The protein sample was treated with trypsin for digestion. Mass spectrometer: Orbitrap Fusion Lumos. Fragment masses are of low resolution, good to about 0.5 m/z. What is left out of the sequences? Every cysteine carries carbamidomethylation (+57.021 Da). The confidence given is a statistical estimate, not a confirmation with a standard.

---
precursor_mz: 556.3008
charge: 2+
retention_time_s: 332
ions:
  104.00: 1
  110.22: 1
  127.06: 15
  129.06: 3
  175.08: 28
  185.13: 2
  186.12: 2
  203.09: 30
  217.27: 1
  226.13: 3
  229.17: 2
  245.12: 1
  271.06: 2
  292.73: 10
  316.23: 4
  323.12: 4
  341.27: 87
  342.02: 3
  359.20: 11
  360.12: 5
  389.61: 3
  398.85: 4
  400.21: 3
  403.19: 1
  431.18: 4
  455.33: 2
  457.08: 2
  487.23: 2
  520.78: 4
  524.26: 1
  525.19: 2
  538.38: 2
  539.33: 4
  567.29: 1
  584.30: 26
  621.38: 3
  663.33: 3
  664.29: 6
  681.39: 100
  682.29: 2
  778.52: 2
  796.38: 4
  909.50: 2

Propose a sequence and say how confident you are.
AMLDPPKPSR
Assignment confidence: firm, 99%
Not ruled out: none in contention

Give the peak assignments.
M immonium (104.00) | y_1 or a_2 (175.08) | b_2-H2O (185.13) | b_2 (203.09) | y_5++ (292.73) | b_3 (316.23) | y_6++ (341.27) | y_3 (359.20) | y_7++ (398.85) | b_4 (431.18) | y_8++ (455.33) | y_9++ (520.78) | y_5 (584.30) | y_6-H2O (663.33) | y_6-NH3 (664.29) | y_6 (681.39) | y_6 isotope (682.29) | y_7 (796.38)

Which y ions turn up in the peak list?
y3, y5, y6, y7, y8 and y9.

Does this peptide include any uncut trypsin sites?
No, none.

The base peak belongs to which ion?
It is y_6 at m/z 681.39: the last 6 residues (PPKPSR), charge 1+.